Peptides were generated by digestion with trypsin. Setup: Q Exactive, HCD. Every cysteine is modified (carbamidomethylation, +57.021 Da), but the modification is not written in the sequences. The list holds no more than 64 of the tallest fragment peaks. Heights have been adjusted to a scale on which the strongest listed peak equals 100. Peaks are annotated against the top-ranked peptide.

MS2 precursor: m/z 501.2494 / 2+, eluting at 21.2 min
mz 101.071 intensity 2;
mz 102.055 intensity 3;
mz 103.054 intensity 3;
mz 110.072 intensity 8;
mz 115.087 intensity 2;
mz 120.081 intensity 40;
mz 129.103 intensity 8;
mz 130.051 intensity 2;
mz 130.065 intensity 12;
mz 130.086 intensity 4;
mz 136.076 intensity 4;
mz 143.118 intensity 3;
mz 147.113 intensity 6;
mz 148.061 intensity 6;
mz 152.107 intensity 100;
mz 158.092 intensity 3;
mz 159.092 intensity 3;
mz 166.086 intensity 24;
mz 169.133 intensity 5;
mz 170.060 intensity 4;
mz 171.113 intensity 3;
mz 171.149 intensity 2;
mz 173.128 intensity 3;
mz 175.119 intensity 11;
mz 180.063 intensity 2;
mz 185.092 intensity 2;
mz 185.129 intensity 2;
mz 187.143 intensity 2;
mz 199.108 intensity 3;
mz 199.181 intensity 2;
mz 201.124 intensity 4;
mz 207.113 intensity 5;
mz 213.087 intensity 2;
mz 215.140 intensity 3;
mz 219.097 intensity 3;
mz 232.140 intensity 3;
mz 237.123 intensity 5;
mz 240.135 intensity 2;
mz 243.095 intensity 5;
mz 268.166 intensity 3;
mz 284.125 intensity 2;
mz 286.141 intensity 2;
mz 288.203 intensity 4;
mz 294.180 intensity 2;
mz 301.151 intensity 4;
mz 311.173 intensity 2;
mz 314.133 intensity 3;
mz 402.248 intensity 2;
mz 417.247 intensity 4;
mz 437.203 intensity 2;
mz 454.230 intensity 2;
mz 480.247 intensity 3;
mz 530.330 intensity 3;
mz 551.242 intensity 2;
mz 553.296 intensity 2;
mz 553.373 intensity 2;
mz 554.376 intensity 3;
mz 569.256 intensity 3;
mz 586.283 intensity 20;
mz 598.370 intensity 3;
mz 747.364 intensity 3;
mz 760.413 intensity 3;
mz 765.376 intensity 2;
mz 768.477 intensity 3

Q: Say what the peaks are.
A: 120.081 (imm F); 166.086 (y1); 237.123 (y2); 301.151 (y5-18^2); 171.113 (a2); 480.247 (int(PDAK(cr))); 199.108 (b2); 747.364 (b7-18); 569.256 (b6); 765.376 (b7); 284.125 (int(PDA)); 454.230 (int(DAK(cr)A)); 551.242 (b6-18); 286.141 (b3)

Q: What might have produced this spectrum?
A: TPSPDAK(cr)AF
ID confidence: 0.90
Other contenders: none

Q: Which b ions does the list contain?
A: b2, b3, b6 and b7.